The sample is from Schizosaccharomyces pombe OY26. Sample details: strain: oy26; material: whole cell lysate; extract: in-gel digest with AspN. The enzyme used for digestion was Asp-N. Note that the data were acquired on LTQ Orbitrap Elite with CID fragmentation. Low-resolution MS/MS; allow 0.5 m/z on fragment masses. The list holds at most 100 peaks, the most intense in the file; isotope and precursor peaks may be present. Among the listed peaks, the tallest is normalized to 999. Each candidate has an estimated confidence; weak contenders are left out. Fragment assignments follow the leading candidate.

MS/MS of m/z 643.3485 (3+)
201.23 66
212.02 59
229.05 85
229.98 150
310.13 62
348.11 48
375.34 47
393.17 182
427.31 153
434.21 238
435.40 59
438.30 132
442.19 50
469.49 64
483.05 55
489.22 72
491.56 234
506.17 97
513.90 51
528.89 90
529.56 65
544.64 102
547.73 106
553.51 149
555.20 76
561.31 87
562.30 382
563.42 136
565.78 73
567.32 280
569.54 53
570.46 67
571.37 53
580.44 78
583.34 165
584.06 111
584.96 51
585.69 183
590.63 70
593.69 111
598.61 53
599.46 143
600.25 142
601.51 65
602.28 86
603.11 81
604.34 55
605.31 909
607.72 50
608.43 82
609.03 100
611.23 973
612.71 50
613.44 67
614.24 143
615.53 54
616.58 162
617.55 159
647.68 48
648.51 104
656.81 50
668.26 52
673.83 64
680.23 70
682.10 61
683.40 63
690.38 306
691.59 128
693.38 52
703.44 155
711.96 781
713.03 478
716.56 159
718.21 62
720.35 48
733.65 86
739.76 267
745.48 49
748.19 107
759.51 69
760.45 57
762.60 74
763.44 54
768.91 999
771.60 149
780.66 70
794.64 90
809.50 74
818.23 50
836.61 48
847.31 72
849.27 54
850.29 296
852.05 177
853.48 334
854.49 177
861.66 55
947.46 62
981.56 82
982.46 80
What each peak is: y_4 (434.21), y_5 (562.30), y_6 (690.38), y_7 (853.48), y_7^2+ (427.31), y_8 (981.56), y_8^2+ (491.56), y_9^2+ (547.73), y_10^2+ (583.34), y_12^2+ (711.96), y_13^2+ (768.91), y_14^2+ (850.29), y_14^3+ (567.32), y_15^3+ (605.31), b_2 (229.98), b_3 (393.17), b_4 (506.17), b_8 (947.46), b_12^2+ (748.19), b_2-H2O (212.02), b_4-NH3 (489.22), y_4 13C (435.40), y_5 13C (563.42), y_7 13C (854.49)
Proposed sequence: DNYIKEAIKYQKSRTA
Confidence: firm
Competing matches: nothing close
Theoretical neutral mass: 1927.0163 Da | Precursor error: +3.8 ppm | Share of listed intensity explained: 45% | Cleavages seen: 11 of 15 | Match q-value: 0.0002 | Species: Schizosaccharomyces pombe | Order not shown by the fragments: K5-E6, S13-A16